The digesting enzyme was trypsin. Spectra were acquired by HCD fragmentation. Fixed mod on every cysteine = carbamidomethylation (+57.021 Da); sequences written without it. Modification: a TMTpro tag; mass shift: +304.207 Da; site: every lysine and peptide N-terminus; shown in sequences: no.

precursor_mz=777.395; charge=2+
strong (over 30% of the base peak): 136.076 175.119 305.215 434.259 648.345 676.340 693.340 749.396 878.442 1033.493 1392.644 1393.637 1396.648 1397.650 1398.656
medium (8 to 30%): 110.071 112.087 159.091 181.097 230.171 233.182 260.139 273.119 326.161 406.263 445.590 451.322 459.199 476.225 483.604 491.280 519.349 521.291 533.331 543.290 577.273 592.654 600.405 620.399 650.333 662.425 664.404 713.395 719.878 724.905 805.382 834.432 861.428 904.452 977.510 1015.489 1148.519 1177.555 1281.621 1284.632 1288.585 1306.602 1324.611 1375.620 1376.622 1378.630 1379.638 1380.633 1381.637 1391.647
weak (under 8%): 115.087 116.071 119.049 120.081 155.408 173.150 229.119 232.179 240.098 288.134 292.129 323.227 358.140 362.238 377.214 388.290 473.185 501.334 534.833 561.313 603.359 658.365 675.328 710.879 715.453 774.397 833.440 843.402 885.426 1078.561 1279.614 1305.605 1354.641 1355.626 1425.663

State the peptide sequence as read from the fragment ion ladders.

Precursor m/z 777.395, charge 2+, neutral mass 1552.775 Da.

y-ion ladder, read starting at the C-terminus, from H2O plus a proton (19.018):
y ion 476.225: +457.207 = a stretch of undetermined residues
y ion 577.273: +101.048 = T
y ion 676.340: +99.067 = V
y ion 805.382: +129.042 = E
y ion 904.452: +99.070 = V
y ion 1033.493: +129.041 = E
y ion 1148.519: +115.026 = D
Last y -> MH+ (whole peptide): 405.26 = T with the terminal +304.21

Here is the b series, read from the N-terminus and starting from a proton (1.007):
b1 406.263: +405.256 = T with the terminal +304.21
b2 521.291: +115.028 = D
b3 650.333: +129.042 = E
b4 749.396: +99.063 = V
b5 878.442: +129.046 = E
b6 977.510: +99.068 = V
b7 1078.561: +101.051 = T
From the final b ion to the whole peptide (MH+ minus water): 457.21 = a stretch of undetermined residues

Sequence with mass gaps: TDEVEVT[gap 457.207].

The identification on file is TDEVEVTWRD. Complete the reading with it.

457.207 = WRD (calculated 457.207)
Its calculated mass is 1552.769 Da, and the precursor gives 1552.775.

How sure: almost certain, 99%
Assigned peaks: 112.087 Imm-R-NH3, 159.091 Imm-W, 273.119 y2-NH3+, 305.215 cleaved tag, 406.263 b1+, 459.199 y3-NH3+, 473.185 internal-DEVE, 476.225 y3+, 521.291 b2+, 577.273 y4+, 650.333 b3+, 676.340 y5+, 710.879 b9++, 749.396 b4+, 805.382 y6+, 878.442 b5+, 904.452 y7+, 977.510 b6+, 1015.489 y8-H2O+, 1033.493 y8+, 1078.561 b7+, 1148.519 y9+